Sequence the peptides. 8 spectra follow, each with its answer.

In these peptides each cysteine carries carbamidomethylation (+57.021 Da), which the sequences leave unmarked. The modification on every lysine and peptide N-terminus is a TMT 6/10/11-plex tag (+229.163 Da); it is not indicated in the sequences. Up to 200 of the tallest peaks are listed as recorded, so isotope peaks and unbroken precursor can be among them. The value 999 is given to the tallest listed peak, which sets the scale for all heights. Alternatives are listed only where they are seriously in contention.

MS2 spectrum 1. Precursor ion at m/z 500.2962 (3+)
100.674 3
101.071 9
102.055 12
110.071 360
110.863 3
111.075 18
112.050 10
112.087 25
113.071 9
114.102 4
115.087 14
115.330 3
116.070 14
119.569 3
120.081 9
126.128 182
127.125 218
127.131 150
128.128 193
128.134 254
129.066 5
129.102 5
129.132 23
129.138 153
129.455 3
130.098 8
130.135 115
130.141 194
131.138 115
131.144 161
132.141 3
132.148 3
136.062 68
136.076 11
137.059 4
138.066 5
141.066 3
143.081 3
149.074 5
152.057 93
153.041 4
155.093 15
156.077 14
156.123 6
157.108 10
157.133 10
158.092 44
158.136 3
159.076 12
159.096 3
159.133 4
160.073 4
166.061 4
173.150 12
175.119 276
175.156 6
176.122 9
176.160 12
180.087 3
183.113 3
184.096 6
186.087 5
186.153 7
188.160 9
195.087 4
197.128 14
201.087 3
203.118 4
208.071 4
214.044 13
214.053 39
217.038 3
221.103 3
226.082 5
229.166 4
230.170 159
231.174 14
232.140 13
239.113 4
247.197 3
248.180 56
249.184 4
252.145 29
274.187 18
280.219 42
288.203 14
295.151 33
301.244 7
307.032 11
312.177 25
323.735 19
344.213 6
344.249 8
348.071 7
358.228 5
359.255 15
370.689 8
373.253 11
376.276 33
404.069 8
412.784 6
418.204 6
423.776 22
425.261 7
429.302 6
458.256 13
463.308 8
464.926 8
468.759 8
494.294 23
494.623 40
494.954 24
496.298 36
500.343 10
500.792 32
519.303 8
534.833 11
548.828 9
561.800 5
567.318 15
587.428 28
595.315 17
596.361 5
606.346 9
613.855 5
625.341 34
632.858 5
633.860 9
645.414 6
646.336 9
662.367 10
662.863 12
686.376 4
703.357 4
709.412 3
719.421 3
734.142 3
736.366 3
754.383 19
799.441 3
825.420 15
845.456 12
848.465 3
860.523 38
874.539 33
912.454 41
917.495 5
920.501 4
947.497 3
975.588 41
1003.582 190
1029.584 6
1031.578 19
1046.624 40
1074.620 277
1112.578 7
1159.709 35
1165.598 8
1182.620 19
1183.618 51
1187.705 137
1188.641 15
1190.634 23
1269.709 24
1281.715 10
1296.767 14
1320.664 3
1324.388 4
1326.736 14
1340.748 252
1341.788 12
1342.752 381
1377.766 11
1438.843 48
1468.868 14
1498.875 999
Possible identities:
  KSAEEALHR	99%
Interpreted peaks: prec = 1498.875, immonium H = 110.071, b6 = 1074.620, y1 = 175.119, tag reporter = 128.134, tag reporter = 127.125, tag reporter = 130.141, tag reporter = 128.128, b5 = 1003.582, tag reporter = 126.128, tag reporter = 131.144, whole tag = 230.170, tag reporter = 129.138, tag reporter = 127.131, b7 = 1187.705, tag reporter = 131.138, tag reporter = 130.135, y1-NH3 = 158.092, a5 = 975.588, y8 = 912.454, a6 = 1046.624, prec-NH3+++ = 494.623, y4 = 496.298, a7 = 1159.709, y5 = 625.341, y2-NH3 = 295.151, b4 = 874.539, b1 = 587.428, y2 = 312.177, immonium R-NH3 = 112.087, prec-NH3+++ isotope = 494.954, tag reporter = 129.132, prec-H2O+++ = 494.294, y6 = 754.383, immonium H isotope = 111.075, y7 = 825.420, whole tag isotope = 231.174, immonium E = 102.055, b3++ = 373.253, y1-H2O = 157.108, y1 isotope = 176.122, y3 = 425.261, y1-NH3 isotope = 159.096, tag reporter isotope = 132.141, tag reporter isotope = 132.148, y6-H2O = 736.366

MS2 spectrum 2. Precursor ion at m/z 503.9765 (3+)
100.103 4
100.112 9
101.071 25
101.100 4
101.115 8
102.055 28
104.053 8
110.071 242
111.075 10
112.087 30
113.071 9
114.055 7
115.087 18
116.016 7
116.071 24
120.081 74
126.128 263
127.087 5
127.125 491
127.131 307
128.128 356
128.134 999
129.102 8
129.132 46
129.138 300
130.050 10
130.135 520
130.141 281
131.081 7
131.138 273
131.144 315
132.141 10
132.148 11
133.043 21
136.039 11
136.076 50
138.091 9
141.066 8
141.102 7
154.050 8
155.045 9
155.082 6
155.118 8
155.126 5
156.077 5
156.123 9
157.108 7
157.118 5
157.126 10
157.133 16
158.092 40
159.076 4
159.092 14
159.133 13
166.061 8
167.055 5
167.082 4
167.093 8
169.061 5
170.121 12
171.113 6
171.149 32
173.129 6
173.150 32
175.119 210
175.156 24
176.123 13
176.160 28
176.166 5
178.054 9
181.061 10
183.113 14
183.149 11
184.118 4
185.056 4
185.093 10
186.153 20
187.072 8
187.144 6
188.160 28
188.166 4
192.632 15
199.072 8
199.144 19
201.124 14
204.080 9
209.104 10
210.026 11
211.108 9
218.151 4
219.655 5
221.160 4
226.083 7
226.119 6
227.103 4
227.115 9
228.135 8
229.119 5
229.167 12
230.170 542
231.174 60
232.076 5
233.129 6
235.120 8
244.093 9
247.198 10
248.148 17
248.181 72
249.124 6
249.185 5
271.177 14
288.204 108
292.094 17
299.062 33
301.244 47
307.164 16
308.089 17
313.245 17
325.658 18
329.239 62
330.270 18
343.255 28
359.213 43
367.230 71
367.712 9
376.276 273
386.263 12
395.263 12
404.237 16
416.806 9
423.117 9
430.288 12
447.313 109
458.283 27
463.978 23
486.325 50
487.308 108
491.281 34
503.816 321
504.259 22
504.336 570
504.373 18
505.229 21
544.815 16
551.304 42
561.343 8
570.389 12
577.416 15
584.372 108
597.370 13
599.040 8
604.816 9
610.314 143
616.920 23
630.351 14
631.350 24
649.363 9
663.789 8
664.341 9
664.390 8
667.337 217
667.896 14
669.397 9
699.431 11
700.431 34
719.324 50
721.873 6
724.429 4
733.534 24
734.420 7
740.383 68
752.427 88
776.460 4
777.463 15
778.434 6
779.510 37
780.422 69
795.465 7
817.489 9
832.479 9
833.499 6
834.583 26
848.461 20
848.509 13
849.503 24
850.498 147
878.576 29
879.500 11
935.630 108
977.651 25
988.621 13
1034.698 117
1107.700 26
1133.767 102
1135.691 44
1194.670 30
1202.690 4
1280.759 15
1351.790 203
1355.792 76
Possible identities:
  SSFINKVTR	90%
Interpreted peaks: tag reporter = 128.134, whole tag = 230.170, tag reporter = 130.135, tag reporter = 127.125, tag reporter = 128.128, tag reporter = 131.144, tag reporter = 127.131, tag reporter = 129.138, tag reporter = 130.141, tag reporter = 131.138, tag reporter = 126.128, y1 = 175.119, immonium F = 120.081, whole tag isotope = 231.174, tag reporter = 129.132, b6 = 1135.691, b3 = 551.304, y1-NH3 = 158.092, immonium R-NH3 = 112.087, a6 = 1107.700, b2 = 404.237, y1 isotope = 176.123, y8++ = 597.370, tag reporter isotope = 132.148, tag reporter isotope = 132.141, b4 = 664.390, y1-H2O = 157.108, b5 = 778.434

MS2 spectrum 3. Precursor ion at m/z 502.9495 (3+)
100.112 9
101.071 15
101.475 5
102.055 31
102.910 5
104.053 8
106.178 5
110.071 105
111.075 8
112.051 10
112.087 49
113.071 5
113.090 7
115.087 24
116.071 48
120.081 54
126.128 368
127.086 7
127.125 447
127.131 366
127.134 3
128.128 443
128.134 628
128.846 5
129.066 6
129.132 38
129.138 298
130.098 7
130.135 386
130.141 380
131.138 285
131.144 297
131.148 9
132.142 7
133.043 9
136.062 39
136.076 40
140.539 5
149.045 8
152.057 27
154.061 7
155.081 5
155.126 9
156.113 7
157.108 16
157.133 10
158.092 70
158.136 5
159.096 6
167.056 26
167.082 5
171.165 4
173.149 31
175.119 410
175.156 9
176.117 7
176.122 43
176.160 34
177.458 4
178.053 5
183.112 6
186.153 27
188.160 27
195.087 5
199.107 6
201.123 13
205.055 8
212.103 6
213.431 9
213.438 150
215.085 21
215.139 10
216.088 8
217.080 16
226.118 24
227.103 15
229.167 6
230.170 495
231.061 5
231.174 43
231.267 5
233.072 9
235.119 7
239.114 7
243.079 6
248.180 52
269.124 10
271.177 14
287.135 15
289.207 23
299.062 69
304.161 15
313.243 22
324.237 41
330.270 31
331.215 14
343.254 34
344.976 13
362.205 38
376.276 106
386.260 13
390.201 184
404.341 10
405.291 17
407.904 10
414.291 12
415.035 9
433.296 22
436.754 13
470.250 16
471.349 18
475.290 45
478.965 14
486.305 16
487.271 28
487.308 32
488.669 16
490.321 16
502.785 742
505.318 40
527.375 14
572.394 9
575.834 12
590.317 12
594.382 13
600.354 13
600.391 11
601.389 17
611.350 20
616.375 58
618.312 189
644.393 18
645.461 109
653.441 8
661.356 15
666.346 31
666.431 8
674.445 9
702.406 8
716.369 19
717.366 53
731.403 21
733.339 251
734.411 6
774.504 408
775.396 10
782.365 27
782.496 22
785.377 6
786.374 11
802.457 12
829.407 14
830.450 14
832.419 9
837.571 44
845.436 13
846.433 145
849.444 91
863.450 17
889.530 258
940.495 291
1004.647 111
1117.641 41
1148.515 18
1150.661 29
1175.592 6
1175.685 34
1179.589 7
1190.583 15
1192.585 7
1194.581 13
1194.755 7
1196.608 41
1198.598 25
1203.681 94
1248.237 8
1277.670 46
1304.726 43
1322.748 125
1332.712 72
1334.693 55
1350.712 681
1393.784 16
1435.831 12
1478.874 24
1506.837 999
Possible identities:
  CLDDLKER	99%
Interpreted peaks: prec = 1506.837, tag reporter = 128.134, whole tag = 230.170, tag reporter = 127.125, tag reporter = 128.128, y1 = 175.119, y4 = 774.504, tag reporter = 130.135, tag reporter = 130.141, tag reporter = 126.128, tag reporter = 127.131, tag reporter = 129.138, tag reporter = 131.144, tag reporter = 131.138, y5 = 889.530, b4 = 733.339, b3 = 618.312, b1 = 390.201, b6 = 1203.681, b7 = 1332.712, y1-NH3 = 158.092, immonium R-NH3 = 112.087, a2 = 475.290, a7 = 1304.726, y1 isotope = 176.122, whole tag isotope = 231.174, y7 = 1117.641, a1 = 362.205, tag reporter = 129.132, a6 = 1175.685, immonium E = 102.055, y3-NH3 = 644.393, y1-H2O = 157.108, y2 = 304.161, y2-NH3 = 287.135, y3++ = 331.215, y5-NH3++ = 436.754, a3 = 590.317, LKE internal = 600.391, immonium C(cam) = 133.043, tag reporter = 131.148, tag reporter isotope = 132.142, immonium R-NH3 isotope = 113.090, y1-NH3 isotope = 159.096, tag reporter = 127.134

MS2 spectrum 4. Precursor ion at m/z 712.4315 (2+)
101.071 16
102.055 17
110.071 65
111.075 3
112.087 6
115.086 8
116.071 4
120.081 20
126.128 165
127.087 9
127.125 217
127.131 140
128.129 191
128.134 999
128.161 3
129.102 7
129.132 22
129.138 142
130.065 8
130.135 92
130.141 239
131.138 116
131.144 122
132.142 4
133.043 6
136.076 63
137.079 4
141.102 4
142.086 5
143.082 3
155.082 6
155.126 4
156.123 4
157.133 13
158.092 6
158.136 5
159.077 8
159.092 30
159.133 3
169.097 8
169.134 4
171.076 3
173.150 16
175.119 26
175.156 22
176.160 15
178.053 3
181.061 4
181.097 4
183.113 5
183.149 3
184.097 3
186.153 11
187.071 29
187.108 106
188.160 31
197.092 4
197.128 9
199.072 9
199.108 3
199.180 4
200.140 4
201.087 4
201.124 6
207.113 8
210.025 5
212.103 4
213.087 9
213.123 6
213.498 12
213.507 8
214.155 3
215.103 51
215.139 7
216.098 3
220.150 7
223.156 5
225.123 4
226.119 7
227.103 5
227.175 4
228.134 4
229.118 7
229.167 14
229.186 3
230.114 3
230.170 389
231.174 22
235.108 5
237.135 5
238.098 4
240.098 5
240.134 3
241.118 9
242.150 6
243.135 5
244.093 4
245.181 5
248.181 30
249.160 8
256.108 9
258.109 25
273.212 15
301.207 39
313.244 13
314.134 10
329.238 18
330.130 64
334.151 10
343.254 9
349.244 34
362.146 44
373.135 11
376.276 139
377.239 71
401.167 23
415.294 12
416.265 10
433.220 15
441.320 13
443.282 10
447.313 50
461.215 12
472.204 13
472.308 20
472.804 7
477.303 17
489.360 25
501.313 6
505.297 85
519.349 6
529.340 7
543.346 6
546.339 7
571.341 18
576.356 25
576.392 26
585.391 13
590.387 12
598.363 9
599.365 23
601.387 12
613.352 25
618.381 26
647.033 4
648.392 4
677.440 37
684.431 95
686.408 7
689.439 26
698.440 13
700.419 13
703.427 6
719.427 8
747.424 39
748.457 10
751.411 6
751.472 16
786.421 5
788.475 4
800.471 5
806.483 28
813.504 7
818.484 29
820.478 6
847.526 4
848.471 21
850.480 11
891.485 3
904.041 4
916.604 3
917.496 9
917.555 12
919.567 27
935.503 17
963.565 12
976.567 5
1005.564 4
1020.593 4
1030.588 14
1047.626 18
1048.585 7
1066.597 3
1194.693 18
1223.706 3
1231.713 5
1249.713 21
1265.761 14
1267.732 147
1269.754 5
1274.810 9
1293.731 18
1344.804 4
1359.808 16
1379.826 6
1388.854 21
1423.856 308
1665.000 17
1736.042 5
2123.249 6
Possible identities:
  FQLETSLK	99%
Interpreted peaks: tag reporter = 128.134, whole tag = 230.170, prec = 1423.856, tag reporter = 130.141, tag reporter = 127.125, tag reporter = 128.129, tag reporter = 126.128, tag reporter = 129.138, tag reporter = 127.131, y1 = 376.276, tag reporter = 131.144, tag reporter = 131.138, tag reporter = 130.135, b2 = 505.297, b1 = 377.239, b4 = 747.424, y4 = 677.440, a1 = 349.244, y5 = 806.483, y6 = 919.567, y3 = 576.392, b3 = 618.381, y2 = 489.360, whole tag isotope = 231.174, tag reporter = 129.132, b5 = 848.471, immonium F = 120.081, y7 = 1047.626, immonium E = 102.055, a2 = 477.303, b6 = 935.503, immonium Q = 101.071, a3 = 590.387, b6-H2O = 917.496, a4 = 719.427, b7 = 1048.585, a5 = 820.478, prec-H2O++ = 703.427, y5-H2O = 788.475, a7 = 1020.593, tag reporter isotope = 132.142

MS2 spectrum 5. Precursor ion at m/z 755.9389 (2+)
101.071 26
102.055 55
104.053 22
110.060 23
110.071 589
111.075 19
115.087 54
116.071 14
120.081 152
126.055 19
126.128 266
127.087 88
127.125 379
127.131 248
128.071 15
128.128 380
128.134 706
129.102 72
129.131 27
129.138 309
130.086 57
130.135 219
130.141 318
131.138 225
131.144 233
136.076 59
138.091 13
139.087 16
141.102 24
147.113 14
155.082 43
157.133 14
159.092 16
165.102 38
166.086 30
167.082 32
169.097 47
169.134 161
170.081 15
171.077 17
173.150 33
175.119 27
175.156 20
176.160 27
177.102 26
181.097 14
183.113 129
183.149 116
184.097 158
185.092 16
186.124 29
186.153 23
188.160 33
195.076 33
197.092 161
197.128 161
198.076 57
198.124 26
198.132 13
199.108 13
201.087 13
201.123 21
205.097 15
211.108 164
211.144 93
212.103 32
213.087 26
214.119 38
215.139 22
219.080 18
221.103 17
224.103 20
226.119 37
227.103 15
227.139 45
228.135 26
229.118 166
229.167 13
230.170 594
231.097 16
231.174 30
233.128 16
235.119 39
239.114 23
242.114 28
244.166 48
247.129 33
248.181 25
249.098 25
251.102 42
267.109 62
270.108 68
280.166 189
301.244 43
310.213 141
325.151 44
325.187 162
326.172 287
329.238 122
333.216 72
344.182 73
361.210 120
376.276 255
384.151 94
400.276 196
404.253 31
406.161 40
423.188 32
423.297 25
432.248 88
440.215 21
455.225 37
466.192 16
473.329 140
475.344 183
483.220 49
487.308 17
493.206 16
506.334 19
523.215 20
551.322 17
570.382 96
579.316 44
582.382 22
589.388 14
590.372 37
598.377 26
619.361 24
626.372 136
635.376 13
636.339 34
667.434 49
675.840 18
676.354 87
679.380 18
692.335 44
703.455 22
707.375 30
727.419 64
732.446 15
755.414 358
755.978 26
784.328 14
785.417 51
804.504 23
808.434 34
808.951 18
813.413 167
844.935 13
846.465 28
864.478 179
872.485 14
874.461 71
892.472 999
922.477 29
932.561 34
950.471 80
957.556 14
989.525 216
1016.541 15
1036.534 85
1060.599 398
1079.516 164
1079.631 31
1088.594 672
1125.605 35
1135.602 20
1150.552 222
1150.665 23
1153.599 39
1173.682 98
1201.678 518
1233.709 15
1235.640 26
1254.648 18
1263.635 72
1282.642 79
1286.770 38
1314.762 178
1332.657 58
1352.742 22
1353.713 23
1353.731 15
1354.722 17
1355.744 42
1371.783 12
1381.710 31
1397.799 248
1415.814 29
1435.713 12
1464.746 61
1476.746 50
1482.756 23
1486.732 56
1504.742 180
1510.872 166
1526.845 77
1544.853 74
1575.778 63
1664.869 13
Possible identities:
  MAFGATLDVK	90%
Interpreted peaks: tag reporter = 128.134, whole tag = 230.170, tag reporter = 128.128, tag reporter = 127.125, tag reporter = 130.141, tag reporter = 129.138, tag reporter = 126.128, y1 = 376.276, tag reporter = 127.131, tag reporter = 131.144, tag reporter = 131.138, tag reporter = 130.135, y2 = 475.344, prec = 1510.872, immonium F = 120.081, b1 = 361.210, b2 = 432.248, b8 = 1036.534, a1 = 333.216, b3 = 579.316, y3 = 590.372, b4 = 636.339, y7 = 932.561, a2 = 404.253, y8 = 1079.631, b5 = 707.375, whole tag isotope = 231.174, tag reporter = 129.131, y5 = 804.504, y9 = 1150.665, y4 = 703.455, immonium M = 104.053, b9 = 1135.602, a5 = 679.380, a3 = 551.322

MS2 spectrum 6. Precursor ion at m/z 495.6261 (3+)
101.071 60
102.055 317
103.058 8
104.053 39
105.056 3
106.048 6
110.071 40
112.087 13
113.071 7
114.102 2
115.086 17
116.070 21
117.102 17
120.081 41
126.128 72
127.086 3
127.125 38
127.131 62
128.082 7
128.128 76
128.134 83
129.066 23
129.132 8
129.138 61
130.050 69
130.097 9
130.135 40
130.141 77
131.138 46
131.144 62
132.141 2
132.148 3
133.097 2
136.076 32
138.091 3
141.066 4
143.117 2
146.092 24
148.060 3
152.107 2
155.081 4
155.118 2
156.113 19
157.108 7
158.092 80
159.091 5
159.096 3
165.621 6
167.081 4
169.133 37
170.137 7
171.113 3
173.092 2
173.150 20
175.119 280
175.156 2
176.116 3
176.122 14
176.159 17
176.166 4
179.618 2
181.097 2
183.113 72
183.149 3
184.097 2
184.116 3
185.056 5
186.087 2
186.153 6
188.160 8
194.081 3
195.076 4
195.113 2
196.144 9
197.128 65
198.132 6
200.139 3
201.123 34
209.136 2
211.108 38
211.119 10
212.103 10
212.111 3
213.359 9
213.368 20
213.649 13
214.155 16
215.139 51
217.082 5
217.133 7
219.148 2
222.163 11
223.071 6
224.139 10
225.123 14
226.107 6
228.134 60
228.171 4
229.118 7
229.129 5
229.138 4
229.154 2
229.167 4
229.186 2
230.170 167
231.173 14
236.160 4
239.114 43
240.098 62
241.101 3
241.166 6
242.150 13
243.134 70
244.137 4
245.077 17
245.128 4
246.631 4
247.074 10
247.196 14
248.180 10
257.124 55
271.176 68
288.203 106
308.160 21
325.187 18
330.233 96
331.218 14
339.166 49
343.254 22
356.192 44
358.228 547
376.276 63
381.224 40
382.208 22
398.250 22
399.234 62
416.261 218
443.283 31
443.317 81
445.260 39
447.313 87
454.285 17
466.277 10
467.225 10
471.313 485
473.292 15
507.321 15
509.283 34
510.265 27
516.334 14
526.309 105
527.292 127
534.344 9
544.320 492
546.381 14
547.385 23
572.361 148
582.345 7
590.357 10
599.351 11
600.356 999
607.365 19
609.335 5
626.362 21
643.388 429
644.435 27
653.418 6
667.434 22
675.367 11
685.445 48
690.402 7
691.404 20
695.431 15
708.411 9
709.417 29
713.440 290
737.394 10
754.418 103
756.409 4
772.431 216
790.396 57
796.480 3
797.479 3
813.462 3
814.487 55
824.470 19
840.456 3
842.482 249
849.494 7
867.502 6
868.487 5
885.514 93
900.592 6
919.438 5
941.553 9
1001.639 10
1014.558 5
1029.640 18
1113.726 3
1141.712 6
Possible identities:
  QLELEVQQLR	99%
Interpreted peaks: b3 = 600.356, b1 = 358.228, y4 = 544.320, b2 = 471.313, y5 = 643.388, immonium E = 102.055, b4 = 713.440, y1 = 175.119, b5 = 842.482, y3 = 416.261, y6 = 772.431, whole tag = 230.170, a3 = 572.361, y4-NH3 = 527.292, y2 = 288.203, y4-H2O = 526.309, y6-H2O = 754.418, a1 = 330.233, y7 = 885.514, tag reporter = 128.134, a2 = 443.317, y1-NH3 = 158.092, tag reporter = 130.141, tag reporter = 128.128, tag reporter = 126.128, LE internal = 243.134, y2-NH3 = 271.176, y3-NH3 = 399.234, tag reporter = 131.144, tag reporter = 127.131, tag reporter = 129.138, VQ internal = 228.134, immonium Q = 101.071, QQ internal = 257.124, a5 = 814.487, LE-CO internal = 215.139, a4 = 685.445, tag reporter = 131.138, VQQ internal = 356.192, tag reporter = 130.135, EV-H2O internal = 211.108, tag reporter = 127.125, EV-CO internal = 201.123, y3-H2O = 398.250, y5-NH3 = 626.362, b5-H2O = 824.470, b2-NH3 = 454.285, QL-CO internal = 214.155, b4-H2O = 695.431, LE-H2O internal = 225.123, whole tag isotope = 231.173, y1 isotope = 176.122, QL internal = 242.150, immonium R-NH3 = 112.087, b6 = 941.553, tag reporter = 129.132, immonium E isotope = 103.058, EV internal = 229.118, b3-H2O = 582.345, y1-H2O = 157.108, y7-H2O = 867.502, y7-NH3 = 868.487, y8 = 1014.558, QQ-CO internal = 229.129, LE internal isotope = 244.137, y1-NH3 isotope = 159.096, VQ-CO internal = 200.139, tag reporter isotope = 132.148, EV-H2O internal isotope = 212.111, tag reporter isotope = 132.141

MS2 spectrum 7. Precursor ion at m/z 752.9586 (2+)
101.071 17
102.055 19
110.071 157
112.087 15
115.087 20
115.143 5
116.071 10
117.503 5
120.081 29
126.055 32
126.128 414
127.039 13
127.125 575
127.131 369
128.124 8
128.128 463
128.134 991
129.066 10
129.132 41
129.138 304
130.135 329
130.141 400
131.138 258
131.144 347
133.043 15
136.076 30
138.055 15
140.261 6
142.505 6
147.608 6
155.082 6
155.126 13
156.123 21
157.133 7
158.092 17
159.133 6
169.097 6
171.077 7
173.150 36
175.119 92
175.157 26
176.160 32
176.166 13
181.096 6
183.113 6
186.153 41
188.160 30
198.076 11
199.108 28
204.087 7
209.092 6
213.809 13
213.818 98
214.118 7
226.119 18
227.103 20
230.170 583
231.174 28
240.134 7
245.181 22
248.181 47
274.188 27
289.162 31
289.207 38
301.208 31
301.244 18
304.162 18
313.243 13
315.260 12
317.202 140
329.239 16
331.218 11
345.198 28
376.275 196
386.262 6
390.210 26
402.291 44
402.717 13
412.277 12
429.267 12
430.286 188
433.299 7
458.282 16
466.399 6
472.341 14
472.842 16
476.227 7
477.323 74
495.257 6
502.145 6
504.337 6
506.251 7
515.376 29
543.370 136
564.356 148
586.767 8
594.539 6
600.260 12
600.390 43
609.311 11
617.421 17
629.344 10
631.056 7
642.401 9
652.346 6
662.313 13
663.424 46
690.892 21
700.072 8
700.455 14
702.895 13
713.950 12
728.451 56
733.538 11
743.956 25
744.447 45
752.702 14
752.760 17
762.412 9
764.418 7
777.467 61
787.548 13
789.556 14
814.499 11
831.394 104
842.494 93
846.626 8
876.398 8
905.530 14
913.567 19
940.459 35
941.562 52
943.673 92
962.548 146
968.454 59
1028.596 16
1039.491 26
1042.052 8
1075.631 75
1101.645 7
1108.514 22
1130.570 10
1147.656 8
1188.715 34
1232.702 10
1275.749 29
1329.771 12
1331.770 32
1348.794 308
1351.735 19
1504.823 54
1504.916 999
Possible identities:
  SLLGQNVSTK	99%
Interpreted peaks: prec = 1504.916, tag reporter = 128.134, whole tag = 230.170, tag reporter = 127.125, tag reporter = 128.128, tag reporter = 126.128, tag reporter = 130.141, tag reporter = 127.131, tag reporter = 131.144, tag reporter = 130.135, tag reporter = 129.138, tag reporter = 131.138, y1 = 376.275, b2 = 430.286, y3 = 564.356, y7 = 962.548, b1 = 317.202, b3 = 543.370, b6 = 842.494, y8 = 1075.631, y2 = 477.323, y5 = 777.467, b5 = 728.451, b7 = 941.562, y4 = 663.424, prec-NH3++ = 744.447, a2 = 402.291, b4 = 600.390, tag reporter = 129.132, a1 = 289.207, y9 = 1188.715, a3 = 515.376, whole tag isotope = 231.174, prec-H2O++ = 743.956, a7 = 913.567, immonium Q = 101.071, b8 = 1028.596, y6 = 905.530, a5 = 700.455, b2-H2O = 412.277, a6 = 814.499, tag reporter = 128.124

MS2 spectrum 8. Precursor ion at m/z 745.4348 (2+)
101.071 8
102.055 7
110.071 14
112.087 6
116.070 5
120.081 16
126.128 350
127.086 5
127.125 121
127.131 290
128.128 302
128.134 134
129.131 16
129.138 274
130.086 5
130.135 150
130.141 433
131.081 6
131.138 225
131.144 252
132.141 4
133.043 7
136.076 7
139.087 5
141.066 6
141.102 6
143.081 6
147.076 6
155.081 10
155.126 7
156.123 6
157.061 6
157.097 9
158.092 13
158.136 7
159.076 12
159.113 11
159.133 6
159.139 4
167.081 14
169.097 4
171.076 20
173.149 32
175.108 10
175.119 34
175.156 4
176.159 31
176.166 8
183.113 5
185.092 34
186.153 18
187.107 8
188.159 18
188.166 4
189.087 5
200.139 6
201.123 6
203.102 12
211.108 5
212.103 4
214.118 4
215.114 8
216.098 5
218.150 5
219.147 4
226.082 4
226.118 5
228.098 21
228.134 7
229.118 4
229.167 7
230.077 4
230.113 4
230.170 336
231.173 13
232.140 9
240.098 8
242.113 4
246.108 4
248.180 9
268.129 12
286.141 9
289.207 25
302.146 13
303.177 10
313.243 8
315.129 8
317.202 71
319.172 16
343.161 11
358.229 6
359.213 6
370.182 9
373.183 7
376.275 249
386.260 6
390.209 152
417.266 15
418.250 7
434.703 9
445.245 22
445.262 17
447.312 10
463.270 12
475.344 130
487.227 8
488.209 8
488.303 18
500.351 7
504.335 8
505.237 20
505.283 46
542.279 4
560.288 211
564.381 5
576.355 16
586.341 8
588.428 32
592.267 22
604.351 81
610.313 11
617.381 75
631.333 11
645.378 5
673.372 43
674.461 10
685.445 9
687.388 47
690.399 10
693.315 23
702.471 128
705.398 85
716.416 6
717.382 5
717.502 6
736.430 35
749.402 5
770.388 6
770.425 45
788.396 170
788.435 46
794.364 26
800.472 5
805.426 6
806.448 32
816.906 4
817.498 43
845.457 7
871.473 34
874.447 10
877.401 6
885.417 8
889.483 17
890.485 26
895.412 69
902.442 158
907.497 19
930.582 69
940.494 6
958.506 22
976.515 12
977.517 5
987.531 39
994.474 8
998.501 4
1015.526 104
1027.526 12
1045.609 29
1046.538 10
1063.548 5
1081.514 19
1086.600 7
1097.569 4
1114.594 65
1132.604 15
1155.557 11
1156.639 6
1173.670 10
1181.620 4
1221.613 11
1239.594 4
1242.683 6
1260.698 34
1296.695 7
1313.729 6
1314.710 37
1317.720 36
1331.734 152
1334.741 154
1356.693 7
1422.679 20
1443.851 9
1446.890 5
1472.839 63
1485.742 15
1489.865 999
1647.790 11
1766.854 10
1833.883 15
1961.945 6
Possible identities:
  SQDLDNIVK	99%
Interpreted peaks: prec = 1489.865, tag reporter = 130.141, tag reporter = 126.128, whole tag = 230.170, tag reporter = 128.128, tag reporter = 127.131, tag reporter = 129.138, tag reporter = 131.144, y1 = 376.275, tag reporter = 131.138, b3 = 560.288, b5 = 788.396, b6 = 902.442, tag reporter = 130.135, tag reporter = 128.134, y2 = 475.344, y4 = 702.471, tag reporter = 127.125, b7 = 1015.526, b1 = 317.202, y6 = 930.582, b8 = 1114.594, b4 = 673.372, y5 = 817.498, a7 = 987.531, prec-H2O++ = 736.430, y3 = 588.428, y7 = 1045.609, a1 = 289.207, b2 = 445.262, tag reporter = 129.131, a2 = 417.266, whole tag isotope = 231.173, LDN internal = 343.161, a6 = 874.447, y8 = 1173.670, y4-NH3 = 685.445, immonium Q = 101.071, b6-NH3 = 885.417, a8 = 1086.600, y8-NH3 = 1156.639, b5-H2O = 770.388, a4 = 645.378, y5-NH3 = 800.472, b8-NH3 = 1097.569, b3-H2O = 542.279, b7-NH3 = 998.501, tag reporter isotope = 132.141

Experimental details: The analysed material came from Homo sapiens. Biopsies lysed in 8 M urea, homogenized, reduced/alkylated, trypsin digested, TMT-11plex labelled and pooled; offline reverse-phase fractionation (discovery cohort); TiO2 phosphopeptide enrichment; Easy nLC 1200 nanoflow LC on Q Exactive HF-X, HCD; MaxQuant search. Digested with trypsin. Note that the instrument was Q Exactive HF-X. Where isotope peaks gave a fragment's charge, it was converted to its singly charged m/z.